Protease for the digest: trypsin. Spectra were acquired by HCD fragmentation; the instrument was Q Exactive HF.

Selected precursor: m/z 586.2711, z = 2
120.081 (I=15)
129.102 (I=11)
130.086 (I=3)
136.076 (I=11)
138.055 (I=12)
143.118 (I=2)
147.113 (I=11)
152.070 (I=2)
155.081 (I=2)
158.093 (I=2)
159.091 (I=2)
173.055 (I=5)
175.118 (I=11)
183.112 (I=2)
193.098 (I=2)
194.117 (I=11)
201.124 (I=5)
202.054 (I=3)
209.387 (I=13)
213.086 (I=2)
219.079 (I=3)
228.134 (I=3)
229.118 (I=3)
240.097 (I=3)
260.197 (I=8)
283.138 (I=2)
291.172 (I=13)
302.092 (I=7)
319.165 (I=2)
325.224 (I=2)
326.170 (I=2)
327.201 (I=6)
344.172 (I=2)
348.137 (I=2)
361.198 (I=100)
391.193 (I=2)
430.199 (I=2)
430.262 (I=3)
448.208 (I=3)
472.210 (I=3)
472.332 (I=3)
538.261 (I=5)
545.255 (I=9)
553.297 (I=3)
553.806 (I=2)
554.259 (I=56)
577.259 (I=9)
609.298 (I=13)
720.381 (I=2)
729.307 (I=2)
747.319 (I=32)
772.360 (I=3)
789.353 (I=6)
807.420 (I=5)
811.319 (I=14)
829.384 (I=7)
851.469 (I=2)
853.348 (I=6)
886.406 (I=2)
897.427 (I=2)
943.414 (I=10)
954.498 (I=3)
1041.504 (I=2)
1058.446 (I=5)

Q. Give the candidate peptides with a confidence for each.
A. IDNGYAFTDR (near certain)

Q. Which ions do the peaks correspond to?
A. {"y1 +R": 175.118, "y3 +TD": 391.193, "y4 +F": 538.261, "y5 +A": 609.298, "y6 +Y": 772.360, "y7 +G": 829.384, "y9 +DN": 1058.446, "b2 +ID": 229.118, "y1-NH3": 158.093, "a2": 201.124, "imm F": 120.081, "imm Y": 136.076}

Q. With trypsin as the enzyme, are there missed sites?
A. No missed sites.

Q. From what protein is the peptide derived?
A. dextransucrase (BSQ50_03510, A0A3Q8CN51, Liquorilactobacillus nagelii), residues 997 to 1006 (not unique: other genes encoding it, 1).

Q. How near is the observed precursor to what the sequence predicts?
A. -2.5 ppm, based on a calculated m/z of 586.2726.